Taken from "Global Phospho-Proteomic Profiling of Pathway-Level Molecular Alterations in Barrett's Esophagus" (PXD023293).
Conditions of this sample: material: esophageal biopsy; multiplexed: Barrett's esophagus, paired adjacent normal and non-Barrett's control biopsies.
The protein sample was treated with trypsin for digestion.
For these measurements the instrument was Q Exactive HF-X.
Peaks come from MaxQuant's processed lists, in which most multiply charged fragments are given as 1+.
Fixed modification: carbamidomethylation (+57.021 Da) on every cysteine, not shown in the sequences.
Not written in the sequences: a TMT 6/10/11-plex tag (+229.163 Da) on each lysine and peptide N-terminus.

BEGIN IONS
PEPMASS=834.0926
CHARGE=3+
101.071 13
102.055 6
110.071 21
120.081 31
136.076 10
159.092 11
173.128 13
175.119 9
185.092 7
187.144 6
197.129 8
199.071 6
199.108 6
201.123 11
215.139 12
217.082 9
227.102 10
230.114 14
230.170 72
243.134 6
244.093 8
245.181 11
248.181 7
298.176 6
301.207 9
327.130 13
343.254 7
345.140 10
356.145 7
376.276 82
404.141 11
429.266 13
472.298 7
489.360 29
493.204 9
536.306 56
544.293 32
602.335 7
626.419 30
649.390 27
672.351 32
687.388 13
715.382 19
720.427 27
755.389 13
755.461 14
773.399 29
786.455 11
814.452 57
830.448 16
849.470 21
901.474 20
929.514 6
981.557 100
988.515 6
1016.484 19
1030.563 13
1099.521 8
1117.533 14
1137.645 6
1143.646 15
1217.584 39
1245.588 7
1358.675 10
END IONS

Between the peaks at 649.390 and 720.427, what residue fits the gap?
Between the peaks lies a gap of 71.037, matching alanine (A), for which the residue mass is 71.037.

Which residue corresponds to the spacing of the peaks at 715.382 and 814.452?
Between the peaks lies a gap of 99.070, matching valine (V), for which the residue mass is 99.068.

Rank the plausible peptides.
LEEGGVSSNDFSSLEALCK
Confidence: 0.99

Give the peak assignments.
imm(E) at 102.055, imm(F) at 120.081, cleaved tag at 230.170, int EGG at 244.093, b1 at 343.254, y1 at 376.276, int SSND at 404.141, b2 at 472.298, y2 at 536.306, y3 at 649.390, a5 at 687.388, b5 at 715.382, y4 at 720.427, a6 at 786.455, b6 at 814.452, y5 at 849.470, b7 at 901.474, b8 at 988.515, b10 at 1217.584

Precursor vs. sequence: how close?
Against the calculated m/z of 834.0929, the error is -0.4 ppm.

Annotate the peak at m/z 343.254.
The annotation at m/z 343.254 is b1, which stands for the first residue (L), charge 1+.

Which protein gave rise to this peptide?
Threonine--tRNA ligase 1, cytoplasmic (TARS1, P26639), residues 189 to 207.